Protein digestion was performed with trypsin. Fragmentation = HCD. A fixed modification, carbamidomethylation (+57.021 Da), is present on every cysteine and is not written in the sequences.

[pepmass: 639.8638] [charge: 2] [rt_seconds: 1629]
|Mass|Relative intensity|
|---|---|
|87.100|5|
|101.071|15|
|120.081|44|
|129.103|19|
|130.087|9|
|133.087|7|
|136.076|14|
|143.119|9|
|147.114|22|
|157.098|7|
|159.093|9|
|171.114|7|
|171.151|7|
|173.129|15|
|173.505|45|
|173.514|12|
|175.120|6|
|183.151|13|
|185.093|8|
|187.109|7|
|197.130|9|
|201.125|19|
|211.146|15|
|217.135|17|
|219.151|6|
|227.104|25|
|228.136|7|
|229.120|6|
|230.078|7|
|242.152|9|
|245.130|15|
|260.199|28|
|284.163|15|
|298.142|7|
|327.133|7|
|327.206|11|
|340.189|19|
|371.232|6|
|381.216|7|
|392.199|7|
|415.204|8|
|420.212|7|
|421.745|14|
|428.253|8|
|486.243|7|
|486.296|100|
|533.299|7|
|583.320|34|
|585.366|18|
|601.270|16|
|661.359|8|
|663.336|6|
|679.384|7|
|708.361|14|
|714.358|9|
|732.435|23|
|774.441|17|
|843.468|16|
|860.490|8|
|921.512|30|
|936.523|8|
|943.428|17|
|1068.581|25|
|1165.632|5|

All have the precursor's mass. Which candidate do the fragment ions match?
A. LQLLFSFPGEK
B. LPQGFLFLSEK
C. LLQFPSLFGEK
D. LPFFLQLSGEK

LPFFLQLSGEK, option D. Tally of matched b and y ions: 4 for A, 5 for B, 3 for C and 10 for D.

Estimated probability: 0.99
Matched peaks: 101.071 imm. Q, 120.081 imm. F, 129.103 y(1)-H2O, 130.087 y(1)-NH3, 147.114 y(1), 183.151 a(2), 211.146 b(2), 392.199 int PFF, 420.212 y(4), 533.299 y(5), 583.320 y(10)(2+), 661.359 y(6), 774.441 y(7), 921.512 y(8), 1068.581 y(9), 1165.632 y(10)